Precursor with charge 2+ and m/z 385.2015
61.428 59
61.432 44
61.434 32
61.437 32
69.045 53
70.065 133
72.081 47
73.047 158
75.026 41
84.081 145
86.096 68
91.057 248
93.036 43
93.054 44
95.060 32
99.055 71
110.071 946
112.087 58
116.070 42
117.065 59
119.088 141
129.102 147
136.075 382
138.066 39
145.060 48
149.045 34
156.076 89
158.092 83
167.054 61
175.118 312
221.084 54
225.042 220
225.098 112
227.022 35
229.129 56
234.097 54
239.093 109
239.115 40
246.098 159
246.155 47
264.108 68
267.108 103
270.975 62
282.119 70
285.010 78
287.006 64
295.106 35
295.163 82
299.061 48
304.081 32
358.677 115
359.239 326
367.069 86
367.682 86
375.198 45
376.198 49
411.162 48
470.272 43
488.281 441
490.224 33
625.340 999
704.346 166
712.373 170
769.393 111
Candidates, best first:
1. GSHELAR (98%)
Modified residues: none | Chemical formula: C31H52N12O11 | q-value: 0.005
Identified fragments: {"86.096": "immonium L/I", "110.071": "immonium H", "112.087": "immonium R-NH3", "117.065": "a2", "145.060": "b2", "158.092": "y1-NH3", "175.118": "y1", "225.098": "SH internal", "229.129": "y2-NH3", "239.115": "HE-CO internal", "246.155": "y2", "264.108": "b3-H2O", "267.108": "HE internal", "282.119": "b3", "359.239": "y3", "376.198": "prec-H2O++", "411.162": "b4", "470.272": "y4-H2O", "488.281": "y4", "625.340": "y5", "712.373": "y6", "769.393": "prec"}

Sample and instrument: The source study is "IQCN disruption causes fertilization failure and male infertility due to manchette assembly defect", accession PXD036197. This sample is of Mus musculus origin. Peptides were produced with trypsin as the protease. Spectra from Q Exactive HF. Multiply charged fragments may be listed at their singly charged m/z, since the data were charge-deconvoluted.